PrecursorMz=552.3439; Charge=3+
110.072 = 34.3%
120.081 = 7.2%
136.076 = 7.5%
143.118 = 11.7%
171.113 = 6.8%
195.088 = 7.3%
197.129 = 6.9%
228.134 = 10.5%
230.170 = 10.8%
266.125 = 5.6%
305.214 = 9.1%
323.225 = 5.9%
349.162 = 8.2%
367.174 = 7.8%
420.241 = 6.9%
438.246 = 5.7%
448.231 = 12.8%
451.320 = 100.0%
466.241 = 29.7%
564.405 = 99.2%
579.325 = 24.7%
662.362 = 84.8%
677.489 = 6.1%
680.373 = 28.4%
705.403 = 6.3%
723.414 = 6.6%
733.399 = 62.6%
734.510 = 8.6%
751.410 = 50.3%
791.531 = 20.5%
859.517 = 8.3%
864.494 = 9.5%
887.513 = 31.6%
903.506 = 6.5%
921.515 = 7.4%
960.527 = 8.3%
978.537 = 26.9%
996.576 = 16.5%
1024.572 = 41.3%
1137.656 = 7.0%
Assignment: HGATVLTALGGILK(+304.21)
Estimated confidence: confident, 99%
Could also be: none
Modifications: a TMTpro tag on K14
Chemical formula: C69[13C]7H132N18[15N]2O20
Calculated monoisotopic mass: 1654.0102 Da
Error: -0.2 ppm
Explained intensity: 82%
Cleavages seen: 12 of 13
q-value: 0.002
Protein match: Myoglobin (MB, P02144)
Organism: Homo sapiens
Stretches of unproven order: H1-G2
Ion assignments: 110.07: immonium H, 143.12: int LG-28, 171.11: int LG, 195.09: b_2, 228.13: int LGG, 266.13: b_3, 305.21: cleaved tag, 349.16: b_4-18, 367.17: b_4, 438.25: a_5, 448.23: b_5-18, 451.32: y_1, 466.24: b_5, 564.41: y_2, 579.33: b_6, 662.36: b_7-18, 677.49: y_3, 680.37: b_7, 723.41: a_8, 733.40: b_8-18, 734.51: y_4, 751.41: b_8, 791.53: y_5, 864.49: b_9, 903.51: b_10-18, 921.52: b_10, 960.53: b_11-18, 978.54: b_11

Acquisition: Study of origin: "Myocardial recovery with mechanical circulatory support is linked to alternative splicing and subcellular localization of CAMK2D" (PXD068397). Material from Homo sapiens was analysed. The peptides result from digestion with trypsin. Spectra were acquired on Q Exactive HF-X. Fragment peaks have been charge-reduced to 1+ wherever their charge could be determined.